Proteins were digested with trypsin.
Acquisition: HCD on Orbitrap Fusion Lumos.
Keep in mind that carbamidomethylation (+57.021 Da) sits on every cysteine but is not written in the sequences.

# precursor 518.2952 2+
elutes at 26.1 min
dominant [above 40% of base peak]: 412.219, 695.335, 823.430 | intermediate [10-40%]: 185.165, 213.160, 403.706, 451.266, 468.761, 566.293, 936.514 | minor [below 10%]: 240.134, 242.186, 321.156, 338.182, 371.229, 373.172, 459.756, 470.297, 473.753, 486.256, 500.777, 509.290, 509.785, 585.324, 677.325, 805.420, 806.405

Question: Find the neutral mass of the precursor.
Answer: Taking the proton mass 1.00728 off the m/z and then multiplying by 2 gives 1034.576 Da.

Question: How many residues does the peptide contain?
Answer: It contains 8 residues.

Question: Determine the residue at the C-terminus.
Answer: R = arginine.

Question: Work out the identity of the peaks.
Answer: 338.18 (y2+ +YR), 451.27 (y3+ +I), 566.29 (y4+ +D), 695.34 (y5+ +E), 823.43 (y6+ +K), 412.22 (y6++), 936.51 (y7+ +L), 468.76 (y7++), 213.16 (b2+ +VL), 470.30 (b4+ +KE), 585.32 (b5+ +D), 321.16 (y2-NH3+), 677.33 (y5-H2O+), 805.42 (y6-H2O+), 806.41 (y6-NH3+), 403.71 (y6-NH3++), 459.76 (y7-H2O++), 185.17 (a2+), 509.29 (p-H2O++), 509.79 (p-NH3++), 242.19 (LK internal), 371.23 (LKE internal), 373.17 (KED internal), 486.26 (LKED internal)

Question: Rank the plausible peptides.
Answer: VLKEDIYR
Posterior probability: 99%